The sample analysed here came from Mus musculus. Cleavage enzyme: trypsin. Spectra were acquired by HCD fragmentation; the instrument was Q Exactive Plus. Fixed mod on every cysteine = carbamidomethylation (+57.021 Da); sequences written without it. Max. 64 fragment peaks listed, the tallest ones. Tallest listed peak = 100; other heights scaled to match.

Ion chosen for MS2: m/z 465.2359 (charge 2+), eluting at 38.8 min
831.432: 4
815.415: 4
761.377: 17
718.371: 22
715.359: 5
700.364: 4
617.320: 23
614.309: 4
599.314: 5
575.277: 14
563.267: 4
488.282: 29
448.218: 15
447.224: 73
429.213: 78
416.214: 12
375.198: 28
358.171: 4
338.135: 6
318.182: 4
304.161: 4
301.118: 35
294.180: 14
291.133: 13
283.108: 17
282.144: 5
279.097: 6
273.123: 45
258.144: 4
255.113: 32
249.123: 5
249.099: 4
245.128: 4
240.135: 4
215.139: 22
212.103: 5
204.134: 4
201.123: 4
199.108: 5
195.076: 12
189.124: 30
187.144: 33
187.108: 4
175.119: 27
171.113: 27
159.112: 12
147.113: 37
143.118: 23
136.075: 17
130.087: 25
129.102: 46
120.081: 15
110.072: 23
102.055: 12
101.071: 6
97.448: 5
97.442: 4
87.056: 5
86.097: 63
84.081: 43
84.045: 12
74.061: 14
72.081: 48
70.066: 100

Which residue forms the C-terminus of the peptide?
It is arginine (R).

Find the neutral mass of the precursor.
First m/z − 1.00728, then × 2: 928.457 Da.

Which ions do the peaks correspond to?
175.119 y1 +R; 304.161 y2 +E; 375.198 y3 +A; 488.282 y4 +L; 617.320 y5 +E; 718.371 y6 +T; 212.103 b2 +NP; 358.171 y3-NH3; 599.314 y5-H2O; 700.364 y6-H2O; 195.076 b2-NH3; 87.056 a1; 70.066 imm. P; 74.061 imm. T; 84.045 imm. E-H2O; 86.097 imm. L/I; 102.055 imm. E

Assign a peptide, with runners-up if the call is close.
1. NPTELAER - 99%